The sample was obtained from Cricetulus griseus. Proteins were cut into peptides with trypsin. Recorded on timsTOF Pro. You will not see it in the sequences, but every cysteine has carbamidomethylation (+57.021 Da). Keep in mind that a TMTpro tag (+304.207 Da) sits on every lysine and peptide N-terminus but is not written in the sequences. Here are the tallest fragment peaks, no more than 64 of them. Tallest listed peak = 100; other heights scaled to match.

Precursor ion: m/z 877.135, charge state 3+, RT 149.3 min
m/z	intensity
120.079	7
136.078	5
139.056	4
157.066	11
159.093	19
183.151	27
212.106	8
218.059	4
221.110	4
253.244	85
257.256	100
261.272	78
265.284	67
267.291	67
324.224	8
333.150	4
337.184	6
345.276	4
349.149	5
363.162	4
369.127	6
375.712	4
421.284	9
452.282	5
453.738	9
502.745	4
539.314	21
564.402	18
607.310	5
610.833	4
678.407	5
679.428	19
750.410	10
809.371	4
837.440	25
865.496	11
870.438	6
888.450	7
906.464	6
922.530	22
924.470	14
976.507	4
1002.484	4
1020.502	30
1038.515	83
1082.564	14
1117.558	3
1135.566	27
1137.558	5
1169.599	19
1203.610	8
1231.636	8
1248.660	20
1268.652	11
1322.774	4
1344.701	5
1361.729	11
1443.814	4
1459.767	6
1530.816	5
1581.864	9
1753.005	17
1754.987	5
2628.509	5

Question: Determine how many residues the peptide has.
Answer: 18 residues in total.

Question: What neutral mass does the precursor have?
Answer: The neutral mass is 2628.383 Da, from (m/z − 1.00728) × 3.

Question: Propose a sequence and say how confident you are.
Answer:
#1 FSPNSSNPIIVSCGWDKL	99%

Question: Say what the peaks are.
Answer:
120.079 Imm-F
159.093 Imm-W
452.282 b1
539.314 b2
564.402 y2
679.428 y3
750.410 b4
837.440 b5
906.464 b6-H2O
922.530 y5
924.470 b6
1020.502 b7-H2O
1038.515 b7
1082.564 y6
1117.558 b8-H2O
1135.566 b8
1169.599 y7
1231.636 b9-NH3
1248.660 b9
1268.652 y8
1344.701 b10-NH3
1361.729 b10
1530.816 b12-NH3

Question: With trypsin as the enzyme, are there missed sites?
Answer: 1: after K17.